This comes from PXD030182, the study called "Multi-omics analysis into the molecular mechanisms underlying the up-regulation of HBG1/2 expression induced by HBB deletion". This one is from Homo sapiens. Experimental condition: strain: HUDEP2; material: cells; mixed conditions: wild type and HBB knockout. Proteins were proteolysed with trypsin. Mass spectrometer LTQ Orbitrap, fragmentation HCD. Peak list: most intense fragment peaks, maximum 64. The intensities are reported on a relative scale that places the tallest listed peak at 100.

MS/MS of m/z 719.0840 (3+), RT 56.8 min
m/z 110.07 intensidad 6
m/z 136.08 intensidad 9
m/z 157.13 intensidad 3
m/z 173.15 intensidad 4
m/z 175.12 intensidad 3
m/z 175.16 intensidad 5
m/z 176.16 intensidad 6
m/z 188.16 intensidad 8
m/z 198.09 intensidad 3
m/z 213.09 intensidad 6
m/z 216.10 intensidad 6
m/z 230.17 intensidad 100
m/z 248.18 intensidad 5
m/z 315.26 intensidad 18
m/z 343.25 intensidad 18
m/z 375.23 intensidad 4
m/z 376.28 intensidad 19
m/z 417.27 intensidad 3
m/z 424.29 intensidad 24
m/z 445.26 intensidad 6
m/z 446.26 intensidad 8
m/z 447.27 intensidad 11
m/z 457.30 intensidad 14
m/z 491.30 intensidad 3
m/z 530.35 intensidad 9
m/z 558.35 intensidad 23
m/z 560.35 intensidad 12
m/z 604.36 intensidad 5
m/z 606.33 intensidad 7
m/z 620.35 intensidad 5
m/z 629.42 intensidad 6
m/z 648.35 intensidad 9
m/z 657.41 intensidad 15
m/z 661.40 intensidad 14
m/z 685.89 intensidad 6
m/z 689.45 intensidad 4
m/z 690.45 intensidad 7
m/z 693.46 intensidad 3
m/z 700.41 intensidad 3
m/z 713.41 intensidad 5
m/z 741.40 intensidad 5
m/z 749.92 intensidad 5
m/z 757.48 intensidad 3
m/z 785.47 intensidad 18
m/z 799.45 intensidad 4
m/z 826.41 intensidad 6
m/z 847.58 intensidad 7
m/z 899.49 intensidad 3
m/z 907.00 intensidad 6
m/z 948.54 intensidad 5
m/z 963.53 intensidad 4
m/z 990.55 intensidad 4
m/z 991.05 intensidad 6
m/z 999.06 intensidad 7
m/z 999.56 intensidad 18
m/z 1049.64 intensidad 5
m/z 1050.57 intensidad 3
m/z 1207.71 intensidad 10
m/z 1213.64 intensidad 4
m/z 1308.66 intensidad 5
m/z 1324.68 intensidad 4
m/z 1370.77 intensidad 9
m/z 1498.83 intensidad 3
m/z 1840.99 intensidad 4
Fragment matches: y1+ +K[+229.1629] at 376.28 | y3+ +NK[+229.1629] at 847.58 | y3++ at 424.29 | y5+ +SD at 1049.64 | y7+ +GT at 1207.71 | y7++ at 604.36 | y8+ +Y at 1370.77 | y8++ at 685.89 | y9+ +Q at 1498.83 | y9++ at 749.92 | y10++ +V at 799.45 | y12++ +NT at 907.00 | b1+ +[+229.1629]-I at 343.25 | b2+ +N at 457.30 | b3+ +T at 558.35 | b4+ +V at 657.41 | b5+ +Q at 785.47 | b6+ +Y at 948.54 | b10+ at 1308.66 | y9-NH3++ at 741.40 | a1+ at 315.26 | a3+ at 530.35 | a4+ at 629.42 | a5+ at 757.48 | precursor-NH3+++ at 713.41 | int(NT-H2O) at 198.09 | int(NT) at 216.10 | immonium Y at 136.08 | intact tag at 230.17
Suggested sequence: [+229.1629]-INTVQYGTSDNK[+229.1629]K[+229.1629] (prob. 99%)
Monoisotopic mass: 2154.2253 Da
Error: +2.2 ppm
Intensity explained: 64%
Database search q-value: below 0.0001
Protein match: Zinc finger-containing ubiquitin peptidase 1 (ZUP1, Q96AP4)
Location: 65-77
Organism: Homo sapiens
Observed mass: 2154.230 Da
Residues whose order the peaks leave open: G7-T8, S9-D10, N11-K12